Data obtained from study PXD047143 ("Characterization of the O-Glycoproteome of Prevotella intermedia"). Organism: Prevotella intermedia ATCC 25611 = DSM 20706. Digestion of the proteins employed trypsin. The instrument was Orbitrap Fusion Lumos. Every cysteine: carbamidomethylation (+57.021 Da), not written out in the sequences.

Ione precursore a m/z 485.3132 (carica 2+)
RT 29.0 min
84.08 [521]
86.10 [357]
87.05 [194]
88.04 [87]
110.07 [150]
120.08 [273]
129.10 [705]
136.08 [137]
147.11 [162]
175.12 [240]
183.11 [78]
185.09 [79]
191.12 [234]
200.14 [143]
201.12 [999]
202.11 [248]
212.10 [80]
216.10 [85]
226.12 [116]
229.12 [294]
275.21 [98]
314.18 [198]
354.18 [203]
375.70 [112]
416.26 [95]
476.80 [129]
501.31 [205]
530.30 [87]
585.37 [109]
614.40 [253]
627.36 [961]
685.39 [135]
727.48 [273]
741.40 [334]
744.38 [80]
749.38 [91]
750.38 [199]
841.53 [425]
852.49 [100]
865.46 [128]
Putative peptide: KNLLVNLR [near certain]
Modifications: none | Mass error: -1.3 ppm | Cleavages seen: 5 of 7
Fragment assignments:
ion	m/z
imm K-NH3	84.08
imm L/I	86.10
imm N	87.05
y1+	175.12
b2-NH3+	226.12
precursor-NH3++	476.80
y4+	501.31
y5+	614.40
y6+	727.48
y7+	841.53
Probably mixed in: DLNPNAGLR (2+, m/z 485.26): b2+ 229.12, y4+ 416.26, y5+ 530.30, y6+ 627.36, y7+ 741.40